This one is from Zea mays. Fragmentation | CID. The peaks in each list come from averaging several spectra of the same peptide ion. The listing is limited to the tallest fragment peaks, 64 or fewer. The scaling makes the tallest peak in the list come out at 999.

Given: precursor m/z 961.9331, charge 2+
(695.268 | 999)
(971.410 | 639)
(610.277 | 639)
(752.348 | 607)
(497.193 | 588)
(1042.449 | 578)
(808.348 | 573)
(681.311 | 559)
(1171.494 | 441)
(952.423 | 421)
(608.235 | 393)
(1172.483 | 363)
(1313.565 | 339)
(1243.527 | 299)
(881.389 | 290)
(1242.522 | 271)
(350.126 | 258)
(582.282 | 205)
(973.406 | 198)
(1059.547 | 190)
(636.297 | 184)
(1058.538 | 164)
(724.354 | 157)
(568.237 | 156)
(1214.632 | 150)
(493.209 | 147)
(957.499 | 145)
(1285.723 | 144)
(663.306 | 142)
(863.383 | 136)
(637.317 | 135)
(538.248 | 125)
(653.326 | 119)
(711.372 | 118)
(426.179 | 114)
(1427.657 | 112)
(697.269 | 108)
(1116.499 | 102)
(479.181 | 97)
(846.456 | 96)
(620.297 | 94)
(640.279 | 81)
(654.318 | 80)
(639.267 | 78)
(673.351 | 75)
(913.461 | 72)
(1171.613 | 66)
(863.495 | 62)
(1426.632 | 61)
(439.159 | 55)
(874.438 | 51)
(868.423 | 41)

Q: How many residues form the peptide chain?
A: Length: 17 residues.

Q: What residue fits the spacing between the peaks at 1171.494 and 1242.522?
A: The peaks are 71.028 apart, matching alanine (A) with residue mass 71.037.

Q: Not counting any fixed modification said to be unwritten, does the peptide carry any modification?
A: Yes, it bears carbamidomethylation on C15.

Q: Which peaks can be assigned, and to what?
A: 493.209: y4; 608.235: y5; 695.268: y6; 808.348: y7; 971.410: y8; 1042.449: y9; 1171.494: y10; 1242.522: y11; 1313.565: y12; 1426.632: y13; 350.126: b3; 497.193: b4; 610.277: b5; 681.311: b6; 752.348: b7; 881.389: b8; 952.423: b9; 479.181: b4-H2O; 663.306: b6-H2O; 863.383: b8-H2O; 582.282: a5; 653.326: a6; 724.354: a7; 654.318: a6 M+1; 1172.483: y10 M+1; 1243.527: y11 M+1

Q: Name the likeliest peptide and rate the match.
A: SDFFLAAEAYLSDAC[Carbamidomethyl]SR
Confidence in the match: secure, 99%

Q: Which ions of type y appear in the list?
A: y4, y5, y6, y7, y8, y9, y10, y11, y12 and y13.

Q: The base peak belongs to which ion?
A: m/z 695.268 is assigned as y6, that is, the last 6 residues (SDACSR), charge 1+.